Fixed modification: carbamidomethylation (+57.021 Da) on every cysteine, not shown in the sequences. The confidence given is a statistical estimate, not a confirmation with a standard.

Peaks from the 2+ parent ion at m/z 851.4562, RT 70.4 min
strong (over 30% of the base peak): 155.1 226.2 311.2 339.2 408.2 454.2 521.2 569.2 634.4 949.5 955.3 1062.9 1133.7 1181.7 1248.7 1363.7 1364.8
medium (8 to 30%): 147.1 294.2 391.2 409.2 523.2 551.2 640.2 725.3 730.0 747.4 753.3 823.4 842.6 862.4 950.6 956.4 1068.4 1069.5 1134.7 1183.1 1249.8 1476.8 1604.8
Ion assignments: 147.1 = y1 +K | 294.2 = y2 +F | 408.2 = y3 +N | 521.2 = y4 +I | 634.4 = y5 +L | 747.4 = y6 +I | 862.4 = y7 +D | 949.5 = y8 +S | 1133.7 = y10 +AL | 1248.7 = y11 +D | 1363.7 = y12 +D | 1476.8 = y13 +L | 1604.8 = y15 +GA | 155.1 = b2 +PG | 226.2 = b3 +A | 339.2 = b4 +L | 454.2 = b5 +D | 569.2 = b6 +D | 640.2 = b7 +A | 753.3 = b8 +L | 955.3 = b10 +SD | 1068.4 = b11 +I | 1181.7 = b12 +L | 391.2 = y3-NH3 | 730.0 = y13-H2O²⁺ | 551.2 = b6-H2O | 823.4 = b9-NH3 | 311.2 = a4 | 725.3 = a8 | 842.6 = precursor-H2O²⁺ | 409.2 = y3 13C | 950.6 = y8 13C | 956.4 = b10 13C | 1069.5 = b11 13C | 1134.7 = y10 13C | 1249.8 = y11 13C | 1364.8 = y12 13C
Proposed peptides:
* PGALDDALSDILINFK (prob. 0.99)
Molecular formula: C77H124N18O25
Monoisotopic mass: 1700.8985 Da
Matched intensity: 93%
Bonds covered: 15 of 15
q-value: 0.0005
Protein's organism: Homo sapiens
Neutral mass: 1700.898 Da
Stretches of unproven order: none

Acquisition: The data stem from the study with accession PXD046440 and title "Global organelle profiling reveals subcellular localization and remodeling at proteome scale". The study's record names Homo sapiens and Human coronavirus OC43. The study maps the subcellular location of human proteins by immuno-capture of organelles and subcellular structures from HEK293 cells carrying CRISPR-introduced endogenous tags, followed by mass spectrometry. It also profiles how protein localization changes after infection with coronavirus OC43. A centrifugation-based nuclear/organelle/cytosol fractionation complements the immunoprecipitations. Recorded for this sample: strain: HEK293; material: cells. Protease: trypsin. Peptides were fragmented with HCD and the spectra were recorded on Orbitrap Fusion Lumos. MS2 resolution: low (0.5 m/z tolerance).